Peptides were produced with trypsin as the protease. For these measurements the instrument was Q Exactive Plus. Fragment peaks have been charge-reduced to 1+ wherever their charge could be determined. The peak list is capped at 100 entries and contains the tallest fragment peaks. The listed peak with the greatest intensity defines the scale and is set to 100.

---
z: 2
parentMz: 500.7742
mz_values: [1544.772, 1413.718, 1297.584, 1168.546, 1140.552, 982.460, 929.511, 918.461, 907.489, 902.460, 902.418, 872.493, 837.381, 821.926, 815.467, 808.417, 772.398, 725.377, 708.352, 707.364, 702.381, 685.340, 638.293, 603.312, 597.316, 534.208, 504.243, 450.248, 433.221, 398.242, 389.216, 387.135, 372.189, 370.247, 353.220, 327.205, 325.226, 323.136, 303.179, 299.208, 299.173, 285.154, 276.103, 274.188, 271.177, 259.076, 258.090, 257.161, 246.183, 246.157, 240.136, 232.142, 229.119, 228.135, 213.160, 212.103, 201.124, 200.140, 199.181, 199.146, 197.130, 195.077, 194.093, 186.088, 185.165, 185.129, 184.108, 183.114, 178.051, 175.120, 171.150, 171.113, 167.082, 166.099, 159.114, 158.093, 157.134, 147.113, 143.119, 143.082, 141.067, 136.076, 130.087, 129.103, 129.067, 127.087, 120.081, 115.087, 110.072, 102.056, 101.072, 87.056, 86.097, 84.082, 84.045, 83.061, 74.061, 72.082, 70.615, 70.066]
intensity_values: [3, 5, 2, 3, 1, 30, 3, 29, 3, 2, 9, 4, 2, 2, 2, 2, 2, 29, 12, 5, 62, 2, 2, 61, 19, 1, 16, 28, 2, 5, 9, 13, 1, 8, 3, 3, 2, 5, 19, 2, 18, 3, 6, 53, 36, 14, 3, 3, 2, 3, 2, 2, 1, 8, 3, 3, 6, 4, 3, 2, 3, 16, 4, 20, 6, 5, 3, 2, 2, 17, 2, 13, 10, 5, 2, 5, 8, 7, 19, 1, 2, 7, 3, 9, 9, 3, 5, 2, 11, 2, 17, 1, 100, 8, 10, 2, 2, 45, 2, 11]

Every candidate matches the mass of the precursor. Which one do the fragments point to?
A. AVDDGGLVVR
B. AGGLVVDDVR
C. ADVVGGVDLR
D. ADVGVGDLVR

Option B, AGGLVVDDVR. Matching b and y ions: 4 for A, 13 for B, 2 for C and 3 for D.

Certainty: 99%
Assigned peaks: y1 = 175.120, y2 = 274.188, y3 = 389.216, y4 = 504.243, y5 = 603.312, y6 = 702.381, y7 = 815.467, y8 = 872.493, y9 = 929.511, b2 = 129.067, b3 = 186.088, b4 = 299.173, b5 = 398.242, y2-NH3 = 257.161, y3-NH3 = 372.189, b9-H2O = 808.417, a2 = 101.072, a3 = 158.093, a4 = 271.177, a5 = 370.247, int(GL-CO) = 143.119, int(GL) = 171.113, int(VV-CO) = 171.150, int(LV-CO) = 185.165, int(VV) = 199.146, int(LV) = 213.160, int(GGL) = 228.135, int(GGLV) = 327.205, V immonium = 72.082, L/I immonium = 86.097